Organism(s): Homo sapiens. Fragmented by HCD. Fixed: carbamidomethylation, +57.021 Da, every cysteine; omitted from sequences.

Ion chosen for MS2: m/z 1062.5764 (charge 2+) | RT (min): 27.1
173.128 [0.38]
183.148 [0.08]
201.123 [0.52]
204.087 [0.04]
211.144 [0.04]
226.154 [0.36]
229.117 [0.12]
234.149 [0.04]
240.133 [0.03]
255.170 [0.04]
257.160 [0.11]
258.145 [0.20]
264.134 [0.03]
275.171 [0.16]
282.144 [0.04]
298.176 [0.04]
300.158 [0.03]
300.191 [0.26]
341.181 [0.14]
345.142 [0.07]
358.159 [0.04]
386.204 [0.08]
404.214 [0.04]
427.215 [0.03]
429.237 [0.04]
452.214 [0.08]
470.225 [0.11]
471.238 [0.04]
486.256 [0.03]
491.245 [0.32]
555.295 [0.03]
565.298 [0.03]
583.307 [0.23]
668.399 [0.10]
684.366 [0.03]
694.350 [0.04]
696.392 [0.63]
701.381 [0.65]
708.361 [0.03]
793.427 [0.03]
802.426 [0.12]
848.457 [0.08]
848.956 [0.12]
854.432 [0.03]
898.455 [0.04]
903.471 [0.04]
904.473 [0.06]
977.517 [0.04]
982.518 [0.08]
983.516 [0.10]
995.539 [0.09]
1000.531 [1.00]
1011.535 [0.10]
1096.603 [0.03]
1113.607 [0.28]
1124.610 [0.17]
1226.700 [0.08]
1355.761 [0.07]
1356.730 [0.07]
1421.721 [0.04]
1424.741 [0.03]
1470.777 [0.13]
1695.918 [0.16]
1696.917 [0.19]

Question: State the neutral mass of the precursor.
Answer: Multiplying (m/z − 1.00728) by 2 gives a neutral mass of 2123.138 Da.

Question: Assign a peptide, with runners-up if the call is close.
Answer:
* SIVEPKDEILPTTPISEQK (very strong, 99%)

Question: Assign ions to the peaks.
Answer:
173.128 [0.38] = a2
183.148 [0.08] = internal LP-CO
201.123 [0.52] = b2
204.087 [0.04] = ?
211.144 [0.04] = internal LP
226.154 [0.36] = internal PK
229.117 [0.12] = internal VE
234.149 [0.04] = ?
240.133 [0.03] = ?
255.170 [0.04] = ?
257.160 [0.11] = y2-H2O
258.145 [0.20] = y2-NH3
264.134 [0.03] = ?
275.171 [0.16] = y2
282.144 [0.04] = ?
298.176 [0.04] = internal PIS
300.158 [0.03] = ?
300.191 [0.26] = b3
341.181 [0.14] = internal PKD
345.142 [0.07] = internal SEQ
358.159 [0.04] = internal DEI
386.204 [0.08] = y3-H2O
404.214 [0.04] = y3
427.215 [0.03] = internal PISE
429.237 [0.04] = b4
452.214 [0.08] = ?
470.225 [0.11] = internal EPKD
471.238 [0.04] = ?
486.256 [0.03] = internal KDEI
491.245 [0.32] = y4
555.295 [0.03] = ?
565.298 [0.03] = ?
583.307 [0.23] = internal PKDEI
668.399 [0.10] = ?
684.366 [0.03] = y6-NH3
694.350 [0.04] = ?
696.392 [0.63] = internal PKDEIL
701.381 [0.65] = y6
708.361 [0.03] = ?
793.427 [0.03] = ?
802.426 [0.12] = y7
848.457 [0.08] = y15^2
848.956 [0.12] = y15^2 isotope
854.432 [0.03] = ?
898.455 [0.04] = b8
903.471 [0.04] = y8
904.473 [0.06] = y16-NH3^2
977.517 [0.04] = ?
982.518 [0.08] = y9-H2O
983.516 [0.10] = y9-NH3
995.539 [0.09] = ?
1000.531 [1.00] = y9
1011.535 [0.10] = b9
1096.603 [0.03] = y10-NH3
1113.607 [0.28] = y10
1124.610 [0.17] = b10
1226.700 [0.08] = y11
1355.761 [0.07] = y12
1356.730 [0.07] = ?
1421.721 [0.04] = ?
1424.741 [0.03] = ?
1470.777 [0.13] = y13
1695.918 [0.16] = y15
1696.917 [0.19] = y15 isotope

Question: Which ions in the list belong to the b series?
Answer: b2, b3, b4, b8, b9 and b10.

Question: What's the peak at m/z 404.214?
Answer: The peak at m/z 404.214 comes from y3, that is, the last 3 residues (EQK), charge 1+.